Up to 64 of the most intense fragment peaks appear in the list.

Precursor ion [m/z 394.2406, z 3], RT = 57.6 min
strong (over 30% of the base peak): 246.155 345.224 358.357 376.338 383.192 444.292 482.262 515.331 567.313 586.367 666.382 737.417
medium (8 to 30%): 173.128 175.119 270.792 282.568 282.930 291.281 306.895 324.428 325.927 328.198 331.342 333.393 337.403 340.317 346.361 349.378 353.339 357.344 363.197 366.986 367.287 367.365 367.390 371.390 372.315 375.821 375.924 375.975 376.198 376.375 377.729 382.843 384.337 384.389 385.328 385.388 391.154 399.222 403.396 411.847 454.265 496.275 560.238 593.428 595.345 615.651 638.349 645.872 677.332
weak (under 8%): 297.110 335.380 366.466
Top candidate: VPVDALAAVVAR (confidence 0.99)
Modified residues: none
Chemical formula: C53H93N15O15
Calculated mass: 1179.6976 Da
Matched intensity: 48%
From protein: CW-type domain-containing protein (TGRH88_028380, A0A7J6K9J7)
Annotation:
- 175.119: y1
- 246.155: y2
- 328.198: y3-NH3
- 345.224: y3
- 383.192: int PVDA
- 399.222: int VDAL
- 444.292: y4
- 454.265: a5
- 482.262: b5
- 496.275: int PVDAL
- 515.331: y5
- 567.313: int PVDALA
- 586.367: y6
- 595.345: b6
- 666.382: b7
- 737.417: b8

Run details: This one is from Toxoplasma gondii ME49. Biotinylated proteins enriched on streptavidin magnetic beads, separated by SDS-PAGE, in-gel reduced, alkylated and trypsin-digested; peptides analysed by LC-MS/MS on Orbitrap Astral and Orbitrap Eclipse. Recorded for this sample: extract: streptavidin enrichment of biotinylated proteins, in-gel tryptic digest. Digestion was done with trypsin.